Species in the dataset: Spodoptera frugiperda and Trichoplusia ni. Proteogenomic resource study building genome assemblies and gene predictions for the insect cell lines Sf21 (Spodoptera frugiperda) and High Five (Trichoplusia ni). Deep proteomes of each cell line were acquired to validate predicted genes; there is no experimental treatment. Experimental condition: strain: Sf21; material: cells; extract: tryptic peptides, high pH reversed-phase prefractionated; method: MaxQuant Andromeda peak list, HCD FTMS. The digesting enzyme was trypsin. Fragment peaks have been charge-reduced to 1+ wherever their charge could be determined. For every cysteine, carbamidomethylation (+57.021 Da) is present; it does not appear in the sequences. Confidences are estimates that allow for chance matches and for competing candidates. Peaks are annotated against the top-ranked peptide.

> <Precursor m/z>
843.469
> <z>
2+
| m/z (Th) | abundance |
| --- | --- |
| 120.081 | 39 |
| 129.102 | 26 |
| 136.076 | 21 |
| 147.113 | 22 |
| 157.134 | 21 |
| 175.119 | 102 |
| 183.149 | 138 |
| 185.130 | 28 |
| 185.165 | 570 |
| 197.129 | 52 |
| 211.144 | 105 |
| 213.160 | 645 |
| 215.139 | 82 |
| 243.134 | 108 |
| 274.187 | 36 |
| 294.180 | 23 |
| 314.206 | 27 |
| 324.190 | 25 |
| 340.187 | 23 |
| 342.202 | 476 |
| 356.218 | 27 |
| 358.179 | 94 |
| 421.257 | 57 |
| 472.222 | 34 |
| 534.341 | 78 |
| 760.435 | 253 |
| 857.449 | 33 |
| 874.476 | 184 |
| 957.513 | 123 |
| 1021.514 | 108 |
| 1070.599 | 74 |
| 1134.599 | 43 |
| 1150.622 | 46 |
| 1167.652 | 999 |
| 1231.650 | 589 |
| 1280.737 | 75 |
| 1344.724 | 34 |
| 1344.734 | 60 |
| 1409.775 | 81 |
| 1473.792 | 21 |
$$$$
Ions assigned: 175.119: y_1, 274.187: y_2, 421.257: y_3, 534.341: y_4, 760.435: y_6, 874.476: y_7, 1021.514: y_8, 1134.599: y_9, 1231.650: y_10, 1344.734: y_11, 213.160: b_2, 342.202: b_3, 857.449: y_7-NH3, 957.513: y_8-CH4SO, 1070.599: y_9-CH4SO, 1167.652: y_10-CH4SO, 1280.737: y_11-CH4SO, 1409.775: y_12-CH4SO, 324.190: b_3-H2O, 185.165: a_2, 314.206: a_3, 183.149: int(LP-CO), 211.144: int(LP), 215.139: int(IE-CO), 243.134: int(IE), 340.187: int(ELP), 356.218: int(IEL), 358.179: int(PLM[+15.9949]), 472.222: int(PLM[+15.9949]N), 120.081: imm. F
Call: VIELPLM[+15.9949]NPELFVR
Assignment confidence: 99%
Calculated mass: 1684.9222 Da | Bond coverage: 11 of 13 | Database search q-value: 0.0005 | Precursor neutral mass: 1684.923 Da | Specificity: one end was not made by the enzyme | Order not shown by the fragments: V1-I2, P9-E10